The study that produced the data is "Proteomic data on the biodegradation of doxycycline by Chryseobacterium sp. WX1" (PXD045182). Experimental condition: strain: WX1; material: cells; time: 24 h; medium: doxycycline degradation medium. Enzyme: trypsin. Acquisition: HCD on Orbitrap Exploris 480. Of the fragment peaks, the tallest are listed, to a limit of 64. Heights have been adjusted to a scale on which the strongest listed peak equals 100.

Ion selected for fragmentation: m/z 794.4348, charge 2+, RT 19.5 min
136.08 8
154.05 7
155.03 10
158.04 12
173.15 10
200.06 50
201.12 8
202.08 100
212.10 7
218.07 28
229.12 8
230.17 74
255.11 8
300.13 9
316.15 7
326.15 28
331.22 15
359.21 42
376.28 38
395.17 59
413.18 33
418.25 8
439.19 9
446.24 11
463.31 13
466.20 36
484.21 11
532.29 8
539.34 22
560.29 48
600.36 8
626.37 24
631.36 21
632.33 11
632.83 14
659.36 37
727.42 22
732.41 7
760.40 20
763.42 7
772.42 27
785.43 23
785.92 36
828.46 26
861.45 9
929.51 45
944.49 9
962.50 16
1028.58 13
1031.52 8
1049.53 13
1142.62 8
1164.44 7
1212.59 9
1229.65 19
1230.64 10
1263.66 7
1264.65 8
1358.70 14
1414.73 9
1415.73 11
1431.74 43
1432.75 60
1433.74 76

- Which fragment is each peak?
  376.28 = y1 +K[+229.1629], 539.34 = y2 +Y, 626.37 = y3 +S, 727.42 = y4 +T, 828.46 = y5 +T, 929.51 = y6 +T, 1028.58 = y7 +V, 1142.62 = y8 +N, 1229.65 = y9 +S, 359.21 = b1 +[+229.1629]-E, 446.24 = b2 +S, 560.29 = b3 +N, 659.36 = b4 +V, 760.40 = b5 +T, 861.45 = b6 +T, 962.50 = b7 +T, 1049.53 = b8 +S, 1212.59 = b9 +Y, 944.49 = b7-H2O, 1031.52 = b8-H2O, 331.22 = a1, 418.25 = a2, 532.29 = a3, 631.36 = a4, 732.41 = a5, 785.43 = prec-H2O 2+, 785.92 = prec-NH3 2+, 136.08 = immonium Y, 230.17 = whole tag

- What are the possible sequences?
  [+229.1629]-ESNVTTTSYK[+229.1629], probability 99%

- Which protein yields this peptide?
  TonB-dependent siderophore receptor (EU348_12360, A0A411DNI3, Chryseobacterium indologenes), residues 381 to 390.

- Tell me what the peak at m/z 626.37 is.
  The signal at m/z 626.37 is annotated y3: the last 3 residues (SYK), charge 1+.

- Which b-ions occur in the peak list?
  b1, b2, b3, b4, b5, b6, b7, b8 and b9.

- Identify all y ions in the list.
  y1, y2, y3, y4, y5, y6, y7, y8 and y9.